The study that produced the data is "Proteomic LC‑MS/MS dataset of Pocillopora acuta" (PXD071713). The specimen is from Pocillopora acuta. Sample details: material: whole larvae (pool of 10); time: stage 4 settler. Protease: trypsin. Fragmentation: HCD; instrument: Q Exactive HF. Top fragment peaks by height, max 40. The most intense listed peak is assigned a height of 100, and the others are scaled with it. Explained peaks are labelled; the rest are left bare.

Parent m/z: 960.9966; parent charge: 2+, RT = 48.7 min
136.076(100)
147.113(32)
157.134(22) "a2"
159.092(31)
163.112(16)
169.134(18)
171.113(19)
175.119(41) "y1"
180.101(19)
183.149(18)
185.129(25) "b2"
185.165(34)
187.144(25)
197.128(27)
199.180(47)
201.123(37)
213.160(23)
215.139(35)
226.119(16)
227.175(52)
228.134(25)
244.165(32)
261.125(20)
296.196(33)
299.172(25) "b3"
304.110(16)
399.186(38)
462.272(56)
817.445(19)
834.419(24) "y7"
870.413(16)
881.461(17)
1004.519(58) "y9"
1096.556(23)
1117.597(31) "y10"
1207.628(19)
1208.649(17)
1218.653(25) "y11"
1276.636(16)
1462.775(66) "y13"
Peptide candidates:
#1 AINC[Carbamidomethyl]PFTLGLSLVEC[Carbamidomethyl]AR | probable
Mods: carbamidomethylation on C4 and carbamidomethylation on C15
Mass error: +9.8 ppm
Explained intensity: 26%